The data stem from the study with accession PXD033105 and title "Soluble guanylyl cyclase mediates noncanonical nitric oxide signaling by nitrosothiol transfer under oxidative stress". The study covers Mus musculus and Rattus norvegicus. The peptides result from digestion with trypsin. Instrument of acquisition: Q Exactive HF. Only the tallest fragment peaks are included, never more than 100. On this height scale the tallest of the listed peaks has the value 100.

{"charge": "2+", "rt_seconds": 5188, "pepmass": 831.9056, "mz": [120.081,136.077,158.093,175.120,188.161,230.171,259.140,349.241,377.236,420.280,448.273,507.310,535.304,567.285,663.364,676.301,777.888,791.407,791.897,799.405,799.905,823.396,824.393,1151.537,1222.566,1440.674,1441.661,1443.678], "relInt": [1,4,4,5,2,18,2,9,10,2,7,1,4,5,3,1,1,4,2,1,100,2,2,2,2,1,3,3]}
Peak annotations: y1 +R 175.120, y5 567.285, b1 +(+229.16)-F 377.236, b2 +A 448.273, b3 +S 535.304, b4 +Q 663.364, y1-NH3 158.093, y2-NH3 259.140, y11-CH4SO 1151.537, y12-CH4SO 1222.566, a1 349.241, a2 420.280, a3 507.310, precursor-CH4SO++ 799.905, precursor-NH3++ 823.396, immonium F 120.081, immonium Y 136.077, whole tag 230.171
ID: (+229.16)-FASQQGM(+15.99)TAYGTR, 0.99
Modified residues: a TMT 6/10/11-plex tag on the N-terminus and oxidation on M7
Theoretical neutral mass: 1661.8034 Da
Precursor mass error: -4.1 ppm
Cleavages seen: 6 of 12
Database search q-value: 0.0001